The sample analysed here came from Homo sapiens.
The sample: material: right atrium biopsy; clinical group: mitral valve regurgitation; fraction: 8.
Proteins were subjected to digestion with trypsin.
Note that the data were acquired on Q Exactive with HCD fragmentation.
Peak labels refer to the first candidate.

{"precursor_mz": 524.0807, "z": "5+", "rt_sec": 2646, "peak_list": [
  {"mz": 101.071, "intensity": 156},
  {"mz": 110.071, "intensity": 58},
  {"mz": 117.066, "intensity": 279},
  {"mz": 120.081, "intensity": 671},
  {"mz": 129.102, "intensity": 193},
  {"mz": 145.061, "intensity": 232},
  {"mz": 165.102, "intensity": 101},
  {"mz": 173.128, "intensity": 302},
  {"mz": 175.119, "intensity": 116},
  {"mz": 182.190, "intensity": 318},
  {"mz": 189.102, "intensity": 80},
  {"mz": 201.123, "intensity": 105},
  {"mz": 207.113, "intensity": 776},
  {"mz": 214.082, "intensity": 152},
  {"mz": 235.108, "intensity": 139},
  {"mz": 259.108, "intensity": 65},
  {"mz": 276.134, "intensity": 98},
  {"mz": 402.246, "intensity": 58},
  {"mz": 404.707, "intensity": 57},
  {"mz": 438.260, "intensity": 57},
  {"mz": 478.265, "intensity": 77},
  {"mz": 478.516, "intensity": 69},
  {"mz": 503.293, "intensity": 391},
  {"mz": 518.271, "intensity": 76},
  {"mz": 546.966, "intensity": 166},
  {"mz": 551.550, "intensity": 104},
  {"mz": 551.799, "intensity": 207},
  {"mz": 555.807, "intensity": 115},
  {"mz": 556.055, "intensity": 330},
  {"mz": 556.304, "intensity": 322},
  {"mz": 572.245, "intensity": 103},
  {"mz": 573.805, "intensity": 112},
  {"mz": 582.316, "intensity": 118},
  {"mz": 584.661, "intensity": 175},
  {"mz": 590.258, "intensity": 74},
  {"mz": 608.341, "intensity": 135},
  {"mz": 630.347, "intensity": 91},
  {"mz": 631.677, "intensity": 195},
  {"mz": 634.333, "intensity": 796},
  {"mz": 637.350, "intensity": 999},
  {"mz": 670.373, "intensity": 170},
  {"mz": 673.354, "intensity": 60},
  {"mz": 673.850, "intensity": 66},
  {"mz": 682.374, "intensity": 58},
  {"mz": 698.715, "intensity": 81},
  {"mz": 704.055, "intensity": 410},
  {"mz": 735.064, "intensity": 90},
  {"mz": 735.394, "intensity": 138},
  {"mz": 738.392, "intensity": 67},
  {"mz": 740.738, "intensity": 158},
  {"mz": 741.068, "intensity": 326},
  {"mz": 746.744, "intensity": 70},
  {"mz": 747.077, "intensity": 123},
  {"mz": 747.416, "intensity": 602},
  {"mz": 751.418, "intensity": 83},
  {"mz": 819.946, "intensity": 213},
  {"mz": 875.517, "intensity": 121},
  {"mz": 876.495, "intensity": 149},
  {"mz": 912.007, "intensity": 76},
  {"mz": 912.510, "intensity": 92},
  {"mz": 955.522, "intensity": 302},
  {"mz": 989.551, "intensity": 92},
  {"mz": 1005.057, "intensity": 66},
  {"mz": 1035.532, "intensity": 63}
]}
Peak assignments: 101.07 immonium Q | 110.07 immonium H | 117.07 a2 | 120.08 immonium F | 145.06 b2 | 173.13 internal TV-CO | 175.12 y1 | 201.12 internal TV | 207.11 internal SF-CO | 214.08 b3-H2O | 235.11 internal SF | 276.13 internal FQ | 402.25 y3 | 438.26 y7²⁺ | 503.29 y4 | 546.97 y13³⁺ | 584.66 y14³⁺ | 590.26 b6-H2O | 608.34 y15³⁺ | 634.33 y5 | 637.35 y16³⁺ | 670.37 y17³⁺ | 704.06 y18³⁺ | 746.74 y19³⁺ | 747.08 y19³⁺ M+1 | 747.42 y6 | 751.42 y12²⁺ | 819.95 y13²⁺ | 875.52 y7 | 876.50 y14²⁺ | 912.01 y15²⁺ | 912.51 y15²⁺ M+1 | 955.52 y16²⁺ | 989.55 y8 | 1005.06 y17²⁺
Call: GSSFQTVSALHRENLNKLMTNLR, 99%
Modifications: none
Calculated mass: 2615.3602 Da
Share of listed intensity explained: 69%